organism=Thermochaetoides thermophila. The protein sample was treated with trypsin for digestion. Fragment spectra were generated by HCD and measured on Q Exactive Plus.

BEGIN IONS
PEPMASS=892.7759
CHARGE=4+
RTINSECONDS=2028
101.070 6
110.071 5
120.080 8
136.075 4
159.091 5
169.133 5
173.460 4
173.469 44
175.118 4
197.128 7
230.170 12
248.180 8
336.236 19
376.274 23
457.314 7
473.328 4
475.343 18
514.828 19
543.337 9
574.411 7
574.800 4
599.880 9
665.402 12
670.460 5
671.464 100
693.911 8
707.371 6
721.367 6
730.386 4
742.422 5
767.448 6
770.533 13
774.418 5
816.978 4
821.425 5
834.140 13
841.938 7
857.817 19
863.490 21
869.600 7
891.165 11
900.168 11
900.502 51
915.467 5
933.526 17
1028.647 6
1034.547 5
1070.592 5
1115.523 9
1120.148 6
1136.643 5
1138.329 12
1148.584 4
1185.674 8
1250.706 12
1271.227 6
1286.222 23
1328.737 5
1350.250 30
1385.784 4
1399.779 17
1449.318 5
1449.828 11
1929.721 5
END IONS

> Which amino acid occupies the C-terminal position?
Lysine (K).

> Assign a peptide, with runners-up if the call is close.
(tmt)-K(tmt)NIVDGIMGFVERPVGTVEAQVVPVVK(tmt)
Reliability: firm, 99%
Competing matches: none

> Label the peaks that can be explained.
m/z 101.07: imm. Q
m/z 120.08: imm. F
m/z 169.13: int PV-CO
m/z 197.13: int PV
m/z 230.17: intact tag
m/z 336.24: y4++
m/z 376.27: y1
m/z 457.31: b4++
m/z 475.34: y2
m/z 514.83: b5++
m/z 543.34: b6++
m/z 574.41: y3
m/z 599.88: b7++
m/z 665.40: b8++
m/z 671.46: y4
m/z 693.91: b9++
m/z 767.45: b10++
m/z 770.53: y5
m/z 816.98: b11++
m/z 834.14: b19+++
m/z 857.82: b20+++
m/z 869.60: y6
m/z 900.50: b21+++
m/z 933.53: b22+++
m/z 1028.65: b5
m/z 1120.15: y19++
m/z 1136.64: b17++
m/z 1185.67: y20++
m/z 1250.71: b19++
m/z 1286.22: b20++
m/z 1350.25: b21++
m/z 1399.78: b22++
m/z 1449.32: b23++
m/z 1449.83: b23++ iso1

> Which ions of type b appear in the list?
b4, b5, b6, b7, b8, b9, b10, b11, b17, b19, b20, b21, b22 and b23.

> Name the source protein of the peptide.
Chalcone isomerase-like protein (CTHT_0068870, G0SH64, Chaetomium thermophilum), residues 365 to 391.

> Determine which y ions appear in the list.
y1, y2, y3, y4, y5, y6, y19 and y20.